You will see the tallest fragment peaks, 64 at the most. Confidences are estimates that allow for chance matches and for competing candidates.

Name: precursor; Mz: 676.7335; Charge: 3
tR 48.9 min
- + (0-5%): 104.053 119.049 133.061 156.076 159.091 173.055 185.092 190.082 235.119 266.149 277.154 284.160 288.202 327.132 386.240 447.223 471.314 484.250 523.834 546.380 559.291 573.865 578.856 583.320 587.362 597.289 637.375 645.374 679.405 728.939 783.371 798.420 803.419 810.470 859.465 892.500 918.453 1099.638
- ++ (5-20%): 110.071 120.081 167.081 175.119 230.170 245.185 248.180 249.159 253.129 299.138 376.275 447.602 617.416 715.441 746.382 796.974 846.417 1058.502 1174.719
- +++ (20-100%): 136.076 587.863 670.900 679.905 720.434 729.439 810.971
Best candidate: (tmt)-K(tmt)TSLGTQPSVYYII
Confidence: strong
Other possibilities: n/a
Mods: a TMT 6/10/11-plex tag on the N-terminus and a TMT 6/10/11-plex tag on K1 | Calculated mass: 2027.1709 Da | Bond coverage: 6 of 13 | Order not shown by the fragments: K1-T6, P8-S9
Marked peaks: 136.08 imm(Y), 167.08 PS-H2O internal, 185.09 PS internal, 230.17 cleaved tag, 245.19 y2, 249.16 YI-CO internal, 266.15 PSV-H2O internal, 277.15 YI internal, 284.16 PSV internal, 299.14 YY-CO internal, 327.13 YY internal, 447.22 PSVY internal, 523.83 b6^2+, 578.86 b7-H2O^2+, 587.86 b7^2+, 670.90 b9-H2O^2+, 679.91 b9^2+, 720.43 b10-H2O^2+, 729.44 b10^2+, 810.97 b11^2+, 892.50 b12^2+, 1174.72 b7

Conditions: In terms of species, the sample is from Oceanidesulfovibrio marinus. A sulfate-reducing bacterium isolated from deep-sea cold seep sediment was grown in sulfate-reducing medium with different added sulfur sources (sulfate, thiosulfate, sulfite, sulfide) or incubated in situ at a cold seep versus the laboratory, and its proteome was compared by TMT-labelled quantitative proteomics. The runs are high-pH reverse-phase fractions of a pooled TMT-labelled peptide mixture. Experimental condition: run type: fraction series; strain: CS1; material: cells. The digesting enzyme was trypsin. Fragmentation by HCD; spectra measured on Q Exactive Plus.